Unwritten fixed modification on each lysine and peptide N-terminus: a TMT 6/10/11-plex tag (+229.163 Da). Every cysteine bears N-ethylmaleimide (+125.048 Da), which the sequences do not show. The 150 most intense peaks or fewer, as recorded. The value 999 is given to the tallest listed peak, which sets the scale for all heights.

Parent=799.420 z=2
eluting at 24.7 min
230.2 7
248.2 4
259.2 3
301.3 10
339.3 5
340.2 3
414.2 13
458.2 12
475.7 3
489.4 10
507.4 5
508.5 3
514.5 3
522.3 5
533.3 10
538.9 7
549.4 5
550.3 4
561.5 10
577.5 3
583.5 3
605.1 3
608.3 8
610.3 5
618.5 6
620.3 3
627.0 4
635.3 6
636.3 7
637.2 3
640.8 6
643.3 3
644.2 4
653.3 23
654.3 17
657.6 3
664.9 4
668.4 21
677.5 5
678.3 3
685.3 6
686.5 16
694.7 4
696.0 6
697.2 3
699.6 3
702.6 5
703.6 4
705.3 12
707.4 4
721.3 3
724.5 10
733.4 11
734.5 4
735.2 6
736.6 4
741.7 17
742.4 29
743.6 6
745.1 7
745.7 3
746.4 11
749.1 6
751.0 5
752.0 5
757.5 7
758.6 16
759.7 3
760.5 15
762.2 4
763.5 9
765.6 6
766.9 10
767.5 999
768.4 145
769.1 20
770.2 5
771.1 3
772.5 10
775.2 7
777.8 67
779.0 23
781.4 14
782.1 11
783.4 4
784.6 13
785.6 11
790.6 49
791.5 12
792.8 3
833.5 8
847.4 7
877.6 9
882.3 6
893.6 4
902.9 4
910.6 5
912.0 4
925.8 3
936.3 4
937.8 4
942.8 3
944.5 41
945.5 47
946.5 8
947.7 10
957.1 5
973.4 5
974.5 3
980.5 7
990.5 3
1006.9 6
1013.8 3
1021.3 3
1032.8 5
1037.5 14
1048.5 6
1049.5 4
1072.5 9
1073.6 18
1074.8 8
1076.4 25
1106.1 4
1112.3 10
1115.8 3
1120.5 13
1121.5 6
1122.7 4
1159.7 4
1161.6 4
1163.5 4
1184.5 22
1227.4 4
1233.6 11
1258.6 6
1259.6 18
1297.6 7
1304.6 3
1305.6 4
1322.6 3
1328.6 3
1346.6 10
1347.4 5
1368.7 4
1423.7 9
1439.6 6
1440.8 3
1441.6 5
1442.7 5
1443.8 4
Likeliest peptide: AIFGSQNEM(+15.99)VTR (75%)
Neutral mass: 1596.825 Da
Ions assigned: 790.6 = parent-H2O++; 1076.4 = b8+; 1184.5 = y10+

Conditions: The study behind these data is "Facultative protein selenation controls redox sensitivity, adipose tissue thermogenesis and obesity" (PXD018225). The specimen is from Mus musculus. The digestion used trypsin. Acquisition: CID on LTQ Orbitrap Velos. Fragment tolerance: 0.5 m/z.